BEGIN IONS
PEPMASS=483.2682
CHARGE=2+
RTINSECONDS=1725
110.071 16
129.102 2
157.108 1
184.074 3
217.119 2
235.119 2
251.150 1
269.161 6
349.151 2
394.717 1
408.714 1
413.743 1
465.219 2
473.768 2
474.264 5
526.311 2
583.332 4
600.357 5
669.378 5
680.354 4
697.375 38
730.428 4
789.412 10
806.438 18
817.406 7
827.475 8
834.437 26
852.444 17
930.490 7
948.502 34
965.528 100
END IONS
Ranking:
* RQAGLGNHL, 0.95
PTMs: none | Calculated mass: 964.5203 Da | Error: +1.6 ppm | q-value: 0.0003 | Neutral mass: 964.522 Da | Residues whose order the peaks leave open: R1-L5
Peak annotations: 269.16 = y2 | 526.31 = b5 | 583.33 = b6 | 697.38 = b7 | 834.44 = b8 | 251.15 = y2-H2O | 680.35 = b7-NH3 | 817.41 = b8-NH3 | 408.71 = b8-H2O++ | 669.38 = a7 | 806.44 = a8 | 474.26 = precursor-H2O++ | 965.53 = precursor | 110.07 = H immonium

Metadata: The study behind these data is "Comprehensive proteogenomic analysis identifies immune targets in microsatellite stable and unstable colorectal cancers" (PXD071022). Source species: Homo sapiens. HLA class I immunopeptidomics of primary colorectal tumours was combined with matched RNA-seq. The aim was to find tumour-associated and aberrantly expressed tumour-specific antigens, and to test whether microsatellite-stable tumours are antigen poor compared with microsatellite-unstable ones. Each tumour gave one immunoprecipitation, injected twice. Sample conditions: material: primary tumor tissue (colon); clinical group: mucinous adenocarcinoma; extract: HLA class I peptides (W6/32 immunoprecipitation). The peptides went into the measurement without being digested by a protease. Instrument for these spectra: Orbitrap Ascend.